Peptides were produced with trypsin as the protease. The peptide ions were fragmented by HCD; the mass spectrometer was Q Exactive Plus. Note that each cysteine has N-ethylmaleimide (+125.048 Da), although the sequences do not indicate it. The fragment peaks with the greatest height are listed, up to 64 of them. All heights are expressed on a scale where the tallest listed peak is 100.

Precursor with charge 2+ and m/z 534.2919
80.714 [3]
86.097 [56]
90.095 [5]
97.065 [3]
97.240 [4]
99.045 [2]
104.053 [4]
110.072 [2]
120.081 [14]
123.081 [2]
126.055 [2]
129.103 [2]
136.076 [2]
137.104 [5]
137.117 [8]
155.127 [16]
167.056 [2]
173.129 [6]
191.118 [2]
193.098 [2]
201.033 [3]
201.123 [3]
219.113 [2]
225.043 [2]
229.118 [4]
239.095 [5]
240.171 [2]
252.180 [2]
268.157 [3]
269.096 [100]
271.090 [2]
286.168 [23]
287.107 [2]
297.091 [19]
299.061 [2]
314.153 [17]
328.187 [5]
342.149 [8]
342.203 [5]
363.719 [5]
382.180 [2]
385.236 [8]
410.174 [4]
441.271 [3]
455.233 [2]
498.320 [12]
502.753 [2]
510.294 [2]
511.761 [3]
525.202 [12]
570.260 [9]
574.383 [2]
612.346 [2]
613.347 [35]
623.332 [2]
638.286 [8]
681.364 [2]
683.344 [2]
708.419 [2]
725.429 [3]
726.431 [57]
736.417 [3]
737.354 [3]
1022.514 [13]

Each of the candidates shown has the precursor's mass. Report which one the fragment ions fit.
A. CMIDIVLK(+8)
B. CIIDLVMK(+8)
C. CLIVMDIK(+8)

The peptide is CIIDLVMK(+8) (B). b and y ions with a match: 1 for A, 11 for B and 6 for C.

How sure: high
Fragment matches:
- 86.097: imm. L/I
- 104.053: imm. M
- 137.117: y1-H2O
- 155.127: y1
- 201.123: int ID-CO
- 229.118: int ID
- 268.157: y2-H2O
- 286.168: y2
- 314.153: a2
- 328.187: int DLV
- 342.149: b2
- 342.203: int IID
- 363.719: y6++
- 385.236: y3
- 441.271: int IDLV
- 455.233: b3
- 498.320: y4
- 570.260: b4
- 613.347: y5
- 683.344: b5
- 708.419: y6-H2O
- 726.431: y6